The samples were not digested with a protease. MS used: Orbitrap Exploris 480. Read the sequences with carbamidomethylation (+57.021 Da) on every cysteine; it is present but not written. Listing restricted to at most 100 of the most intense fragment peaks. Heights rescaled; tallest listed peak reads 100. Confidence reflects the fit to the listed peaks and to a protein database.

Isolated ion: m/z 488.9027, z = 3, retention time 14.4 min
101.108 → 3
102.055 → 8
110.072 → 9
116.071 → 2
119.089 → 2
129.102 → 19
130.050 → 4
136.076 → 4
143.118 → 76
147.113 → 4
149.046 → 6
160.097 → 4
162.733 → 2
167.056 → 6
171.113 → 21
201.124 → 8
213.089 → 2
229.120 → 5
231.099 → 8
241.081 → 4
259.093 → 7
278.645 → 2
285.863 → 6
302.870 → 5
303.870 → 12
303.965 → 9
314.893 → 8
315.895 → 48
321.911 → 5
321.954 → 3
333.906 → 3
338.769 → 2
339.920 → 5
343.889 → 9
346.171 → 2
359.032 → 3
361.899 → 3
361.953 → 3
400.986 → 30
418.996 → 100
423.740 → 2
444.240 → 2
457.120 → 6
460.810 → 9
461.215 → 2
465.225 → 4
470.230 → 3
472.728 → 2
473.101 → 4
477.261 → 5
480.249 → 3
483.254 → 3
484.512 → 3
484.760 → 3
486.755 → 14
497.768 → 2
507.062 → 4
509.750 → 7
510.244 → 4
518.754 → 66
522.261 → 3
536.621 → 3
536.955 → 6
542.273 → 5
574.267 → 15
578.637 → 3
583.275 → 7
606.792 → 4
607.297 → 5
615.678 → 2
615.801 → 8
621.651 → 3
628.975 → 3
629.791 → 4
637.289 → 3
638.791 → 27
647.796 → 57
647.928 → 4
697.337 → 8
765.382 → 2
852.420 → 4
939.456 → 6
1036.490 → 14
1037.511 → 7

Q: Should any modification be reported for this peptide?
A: Yes, oxidation on M11.

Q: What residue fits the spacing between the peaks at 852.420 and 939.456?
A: Difference 87.036, in line with serine (S) (residue mass 87.032).

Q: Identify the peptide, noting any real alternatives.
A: AVEEPSSKDVM(ox)EK [almost certain, 99%]

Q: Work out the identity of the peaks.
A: K immonium at 101.108; E immonium at 102.055; y1-18 at 129.102; a2 at 143.118; y1 at 147.113; b2 at 171.113; internal VE-28 at 201.124; internal VE at 229.120; internal EE-28 at 231.099; internal EE-18 at 241.081; internal EE at 259.093; y8-18^2 at 461.215; y12^3 at 465.225; y8^2 at 470.230; y9-64^2 at 486.755; y9-18^2 at 509.750; y9-17^2 at 510.244; y9^2 at 518.754; y4 at 522.261; y10-18^2 at 574.267; y10^2 at 583.275; y11-64^2 at 615.801; y5 at 637.289; y11-18^2 at 638.791; y11^2 at 647.796; y12^2 at 697.337; y6 at 765.382; y7 at 852.420; y8 at 939.456; y9 at 1036.490